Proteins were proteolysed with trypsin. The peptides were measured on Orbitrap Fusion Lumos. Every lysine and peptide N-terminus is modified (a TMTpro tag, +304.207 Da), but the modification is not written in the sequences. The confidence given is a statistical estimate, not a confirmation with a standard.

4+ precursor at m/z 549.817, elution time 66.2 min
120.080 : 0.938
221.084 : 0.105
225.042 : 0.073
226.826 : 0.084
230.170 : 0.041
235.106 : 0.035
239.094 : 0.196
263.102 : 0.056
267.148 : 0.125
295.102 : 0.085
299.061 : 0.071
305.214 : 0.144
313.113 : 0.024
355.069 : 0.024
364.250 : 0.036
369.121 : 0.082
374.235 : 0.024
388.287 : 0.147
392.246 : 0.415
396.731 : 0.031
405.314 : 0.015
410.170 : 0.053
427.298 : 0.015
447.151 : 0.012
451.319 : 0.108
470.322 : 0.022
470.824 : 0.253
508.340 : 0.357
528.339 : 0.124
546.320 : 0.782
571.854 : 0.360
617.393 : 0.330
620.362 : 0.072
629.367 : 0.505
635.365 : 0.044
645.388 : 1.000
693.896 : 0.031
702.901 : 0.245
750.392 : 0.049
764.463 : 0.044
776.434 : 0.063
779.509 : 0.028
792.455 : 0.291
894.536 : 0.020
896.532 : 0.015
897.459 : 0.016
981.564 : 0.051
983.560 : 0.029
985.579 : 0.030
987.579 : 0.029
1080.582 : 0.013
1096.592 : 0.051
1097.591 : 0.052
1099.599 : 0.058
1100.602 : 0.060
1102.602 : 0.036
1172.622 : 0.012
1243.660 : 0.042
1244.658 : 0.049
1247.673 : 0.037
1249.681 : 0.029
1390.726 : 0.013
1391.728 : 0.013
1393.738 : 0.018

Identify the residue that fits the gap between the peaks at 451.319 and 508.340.
A gap of 57.021 fits glycine (G), residue mass 57.021.

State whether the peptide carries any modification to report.
No, there is none to report.

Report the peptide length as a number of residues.
Residues: 12.

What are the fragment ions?
| m/z | ion |
|---|---|
| 451.32 | y1 |
| 508.34 | y2 |
| 470.82 | y3^2 |
| 528.34 | y4^2 |
| 571.85 | y5^2 |
| 629.37 | y6^2 |
| 702.90 | y7^2 |
| 776.43 | y8^2 |
| 392.25 | b1 |
| 546.32 | b3 |
| 645.39 | b4 |
| 792.46 | b5 |
| 620.36 | y6-H2O^2 |
| 693.90 | y7-H2O^2 |
| 364.25 | a1 |
| 617.39 | a4 |
| 764.46 | a5 |
| 235.11 | internal-FD-CO |
| 263.10 | internal-FD |
| 410.17 | internal-FFD |
| 635.37 | internal-SDK |
| 750.39 | internal-DSDK |
| 120.08 | immonium F |
| 305.21 | cleaved tag |

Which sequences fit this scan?
SPGVFFDSDKGK
Confidence in the match: near certain

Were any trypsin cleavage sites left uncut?
1, located after K10.

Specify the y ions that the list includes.
y1, y2, y3, y4, y5, y6, y7 and y8.

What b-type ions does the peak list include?
b1, b3, b4 and b5.